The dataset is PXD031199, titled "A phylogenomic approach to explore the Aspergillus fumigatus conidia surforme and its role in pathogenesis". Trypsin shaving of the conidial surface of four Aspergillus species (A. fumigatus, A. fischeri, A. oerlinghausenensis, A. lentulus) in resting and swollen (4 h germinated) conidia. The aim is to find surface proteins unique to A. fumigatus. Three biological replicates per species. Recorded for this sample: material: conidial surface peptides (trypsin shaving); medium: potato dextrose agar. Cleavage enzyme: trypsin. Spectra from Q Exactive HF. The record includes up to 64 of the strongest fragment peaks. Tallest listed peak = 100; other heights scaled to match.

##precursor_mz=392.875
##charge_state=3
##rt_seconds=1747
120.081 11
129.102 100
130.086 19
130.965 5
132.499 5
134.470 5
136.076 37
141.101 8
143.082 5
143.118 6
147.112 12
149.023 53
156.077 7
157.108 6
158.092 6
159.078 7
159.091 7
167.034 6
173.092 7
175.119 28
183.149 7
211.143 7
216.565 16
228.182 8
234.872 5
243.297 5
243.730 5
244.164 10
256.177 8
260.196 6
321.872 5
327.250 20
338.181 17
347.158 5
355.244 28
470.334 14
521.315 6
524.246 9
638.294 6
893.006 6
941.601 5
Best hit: RVVPSNGEYR, confident
Monoisotopic mass: 1175.6047 Da | Matched intensity: 35% | Backbone bonds with an ion: 6 of 9 | Precursor neutral mass: 1175.603 Da | Specificity: one end was not made by the enzyme | Order taken from the database: R1-V2, P4-S5, G7-E8
Fragment ions: b2-NH3²⁺ (120.081), Imm-Y (136.076), y1-H2O (157.108), y1-NH3 (158.092), y1 (175.119), a2 (228.182), b2 (256.177), a3 (327.250), y2 (338.181), b3 (355.244), b5-H2O (521.315), y4 (524.246), y5 (638.294)